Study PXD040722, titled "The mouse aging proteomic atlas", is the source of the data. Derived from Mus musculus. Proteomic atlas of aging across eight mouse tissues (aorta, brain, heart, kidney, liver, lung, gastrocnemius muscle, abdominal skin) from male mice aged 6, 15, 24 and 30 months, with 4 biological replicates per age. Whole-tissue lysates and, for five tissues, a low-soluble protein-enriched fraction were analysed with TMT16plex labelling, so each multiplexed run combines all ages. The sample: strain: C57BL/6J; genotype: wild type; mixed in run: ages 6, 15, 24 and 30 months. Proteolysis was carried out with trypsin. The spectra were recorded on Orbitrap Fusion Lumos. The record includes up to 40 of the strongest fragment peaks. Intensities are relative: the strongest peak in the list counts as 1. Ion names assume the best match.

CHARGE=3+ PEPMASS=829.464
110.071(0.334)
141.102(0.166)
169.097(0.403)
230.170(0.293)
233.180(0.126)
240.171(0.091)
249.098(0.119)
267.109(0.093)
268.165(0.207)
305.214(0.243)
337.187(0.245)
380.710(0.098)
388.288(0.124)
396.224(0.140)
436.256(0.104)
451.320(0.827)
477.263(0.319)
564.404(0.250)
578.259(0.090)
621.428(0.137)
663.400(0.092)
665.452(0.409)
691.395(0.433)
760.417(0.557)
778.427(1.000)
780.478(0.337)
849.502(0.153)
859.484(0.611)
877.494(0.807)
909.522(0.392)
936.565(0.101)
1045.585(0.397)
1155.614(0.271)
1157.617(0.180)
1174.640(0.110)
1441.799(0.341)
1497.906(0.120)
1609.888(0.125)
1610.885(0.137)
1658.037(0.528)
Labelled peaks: [(451.320, "y1 +K(tmtpro)"), (564.404, "y2 +I"), (665.452, "y3 +T"), (780.478, "y4 +D"), (909.522, "y5 +E"), (1174.640, "y7 +QH"), (1441.799, "y10 +PAV"), (1609.888, "y12 +PA"), (477.263, "b2 +(tmtpro)-GD"), (691.395, "b4 +TL"), (778.427, "b5 +S"), (877.494, "b6 +V"), (1045.585, "b8 +PA"), (1157.617, "y7-NH3"), (760.417, "b5-H2O"), (859.484, "b6-H2O"), (663.400, "a4"), (849.502, "a6"), (141.102, "int. PA-CO"), (169.097, "int. PA"), (249.098, "int. HE-H2O"), (267.109, "int. HE"), (268.165, "int. VPA"), (337.187, "int. PAPA"), (396.224, "int. PAVQ"), (436.256, "int. PAPAV"), (110.071, "imm H"), (305.214, "tag ion"), (1610.885, "y12 isotope")]
Peptide call: (tmtpro)-GDTLSVPAPAVQHEDTIK(tmtpro), 99%
Mods: a TMTpro tag on the N-terminus and a TMTpro tag on K18
Formula: C97[13C]14H182N24[15N]4O35
Theoretical neutral mass: 2485.3673 Da
Bond coverage: 11 of 17
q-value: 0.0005
Protein: MICOS complex subunit Mic60 (Immt, Q8CAQ8)
Position in protein: 152-169
Taxon: Mus musculus
Neutral mass: 2485.370 Da
Specificity: one end was not made by the enzyme